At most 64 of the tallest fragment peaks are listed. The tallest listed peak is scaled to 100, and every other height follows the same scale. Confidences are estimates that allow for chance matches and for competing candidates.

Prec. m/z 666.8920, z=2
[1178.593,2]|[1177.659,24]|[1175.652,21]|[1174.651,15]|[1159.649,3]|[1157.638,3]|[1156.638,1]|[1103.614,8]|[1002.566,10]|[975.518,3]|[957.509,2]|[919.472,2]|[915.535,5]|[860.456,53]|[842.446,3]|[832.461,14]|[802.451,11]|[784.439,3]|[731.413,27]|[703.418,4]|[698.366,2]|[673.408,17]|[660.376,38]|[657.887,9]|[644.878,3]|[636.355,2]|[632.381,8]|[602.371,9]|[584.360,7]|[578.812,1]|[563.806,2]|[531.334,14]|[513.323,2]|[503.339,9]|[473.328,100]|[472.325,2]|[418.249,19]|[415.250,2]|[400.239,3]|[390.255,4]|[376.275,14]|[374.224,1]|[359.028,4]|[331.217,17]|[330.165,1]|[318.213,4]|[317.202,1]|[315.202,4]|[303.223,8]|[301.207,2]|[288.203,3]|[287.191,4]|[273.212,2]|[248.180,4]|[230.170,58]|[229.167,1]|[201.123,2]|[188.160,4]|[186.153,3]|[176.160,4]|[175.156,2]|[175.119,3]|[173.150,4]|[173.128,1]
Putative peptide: [+229.1629]-TSLEAEPK[+229.1629] 0.99
Molecular formula: C53[13C]8H103N11[15N]2O19 | Monoisotopic mass: 1331.7702 Da | Mass error: -0.6 ppm | Explained intensity: 76% | Bonds covered: 7 of 7 | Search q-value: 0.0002 | From protein: ER membrane protein complex subunit 1 (EMC1, Q9VHY6) | Location: 232-239 | Order not fixed by the main ion series: none
Matched peaks:
473.328,y2
230.170,tag ion
860.456,b6
660.376,b4
731.413,b5
418.249,b2
673.408,y4
331.217,b1
376.275,y1
832.461,a6
531.334,b3
802.451,y5
1002.566,y7
602.371,y3
657.887,precursor-H2O++
503.339,a3
303.223,a1
632.381,a4
584.360,y3-H2O
915.535,y6
390.255,a2
703.418,a5
400.239,b2-H2O
842.446,b6-H2O
784.439,y5-H2O
513.323,b3-H2O
957.509,b7
201.123,SL internal
330.165,SLE internal
173.128,SL-CO internal

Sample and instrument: The sample was taken from Drosophila melanogaster. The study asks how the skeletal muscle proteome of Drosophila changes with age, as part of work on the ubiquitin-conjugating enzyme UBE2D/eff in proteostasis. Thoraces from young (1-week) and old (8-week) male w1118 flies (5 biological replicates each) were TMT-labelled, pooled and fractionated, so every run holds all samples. Experimental condition: run type: fraction series; strain: w1118; material: thorax (skeletal muscle), male; mixed conditions: age 1 week and 8 weeks; fraction: 8. Proteolytic enzyme: trypsin. Instrument = Orbitrap Fusion; fragmentation = HCD.